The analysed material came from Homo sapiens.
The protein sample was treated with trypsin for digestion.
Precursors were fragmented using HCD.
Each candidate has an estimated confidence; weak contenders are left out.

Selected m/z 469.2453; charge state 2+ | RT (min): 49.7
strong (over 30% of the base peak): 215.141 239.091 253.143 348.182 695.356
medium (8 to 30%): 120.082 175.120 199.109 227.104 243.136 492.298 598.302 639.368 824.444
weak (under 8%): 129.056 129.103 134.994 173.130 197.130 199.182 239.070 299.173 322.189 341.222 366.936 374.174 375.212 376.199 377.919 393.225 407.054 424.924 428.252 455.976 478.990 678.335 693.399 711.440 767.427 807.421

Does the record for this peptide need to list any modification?
No, none to report.

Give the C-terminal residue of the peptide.
Arginine (R)

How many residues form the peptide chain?
Number of residues: 7.

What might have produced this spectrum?
LEPEFFR
Match confidence: probable

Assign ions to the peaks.
175.120 y1, 322.189 y2, 598.302 y4, 695.356 y5, 348.182 y5^2, 243.136 b2, 678.335 y5-17, 215.141 a2, 199.109 internal EP-28, 227.104 internal EP, 374.174 internal PEF, 120.082 imm(F)

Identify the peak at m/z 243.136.
m/z 243.136 = b2; the first 2 residues (LE), charge 1+.

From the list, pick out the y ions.
y1, y2, y4 and y5.